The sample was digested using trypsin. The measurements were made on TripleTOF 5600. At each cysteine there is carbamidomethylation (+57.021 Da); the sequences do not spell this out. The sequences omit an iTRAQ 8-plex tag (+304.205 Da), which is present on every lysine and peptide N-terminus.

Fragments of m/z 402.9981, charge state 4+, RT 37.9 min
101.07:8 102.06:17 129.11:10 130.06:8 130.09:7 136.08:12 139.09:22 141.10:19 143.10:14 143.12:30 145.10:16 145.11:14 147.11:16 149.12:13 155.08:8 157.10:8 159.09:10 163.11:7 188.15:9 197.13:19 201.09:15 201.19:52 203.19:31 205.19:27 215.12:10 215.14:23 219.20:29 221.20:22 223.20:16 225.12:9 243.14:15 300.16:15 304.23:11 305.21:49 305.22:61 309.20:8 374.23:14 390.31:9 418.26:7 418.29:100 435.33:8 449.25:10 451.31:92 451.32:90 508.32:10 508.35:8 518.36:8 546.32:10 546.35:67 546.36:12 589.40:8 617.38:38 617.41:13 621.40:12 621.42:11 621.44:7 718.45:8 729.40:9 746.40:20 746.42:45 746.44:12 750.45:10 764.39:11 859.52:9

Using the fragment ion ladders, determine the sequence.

For precursor m/z 402.9981 and charge 4+: neutral mass 1607.963 Da.

y ladder (C-terminus first), start = water + proton (19.018):
y1 451.32: +432.30 = K(+304.21)
y3 621.42: +170.10 = tentatively A + V, or G + L/I, order unknown
y4 750.45: +129.03 = E
The last y ion falls 858.52 short of MH+, which corresponds to an unresolved gap

b series | from N-terminus | start H+ (1.007):
b1 418.29: +417.28 = L/I with the terminal +304.21
b2 546.35: +128.06 = Q
b3 617.38: +71.03 = A
b4 746.44: +129.06 = E
b5 859.52: +113.08 = L/I

Combined: LQAELE[170.10]K. These steps give only the mass of each gap. Read L as L or I.

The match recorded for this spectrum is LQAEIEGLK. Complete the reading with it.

170.10 Da is GL, whose residues add up to 170.106.
The peptide's calculated mass is 1607.971 Da.

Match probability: 0.99
Peak annotations: cleaved tag 305.21, a1+ 390.31, b1+ 418.29, y1+ 451.32, a2+ 518.36, b2+ 546.35, a3+ 589.40, b3+ 617.38, y3+ 621.42, b4-NH3+ 729.40, b4+ 746.44, y4+ 750.45, b5+ 859.52